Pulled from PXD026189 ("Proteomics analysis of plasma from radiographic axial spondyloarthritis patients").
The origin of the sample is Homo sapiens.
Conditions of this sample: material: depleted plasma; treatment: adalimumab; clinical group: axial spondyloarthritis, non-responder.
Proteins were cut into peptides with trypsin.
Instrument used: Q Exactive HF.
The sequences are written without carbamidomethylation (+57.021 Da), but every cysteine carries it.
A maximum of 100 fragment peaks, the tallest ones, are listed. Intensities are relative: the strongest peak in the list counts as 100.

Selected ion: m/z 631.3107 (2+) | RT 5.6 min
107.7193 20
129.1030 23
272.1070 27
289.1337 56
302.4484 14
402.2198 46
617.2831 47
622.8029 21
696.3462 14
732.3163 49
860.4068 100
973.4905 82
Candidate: CKIKDCGQPR
Assignment confidence: 0.90
Modifications: only the fixed ones; Theoretical neutral mass: 1260.6067 Da; Precursor error: +0.1 ppm; Matched intensity: 86%; Protein match: Complement C1r subcomponent (C1R, P00736); Taxon: Homo sapiens; Observed mass: 1260.607 Da
Annotated peaks:
* 617.2831 = y5
* 732.3163 = y6
* 860.4068 = y7
* 973.4905 = y8
* 289.1337 = b2
* 402.2198 = b3
* 272.1070 = b2-NH3
* 622.8029 = parent-NH3++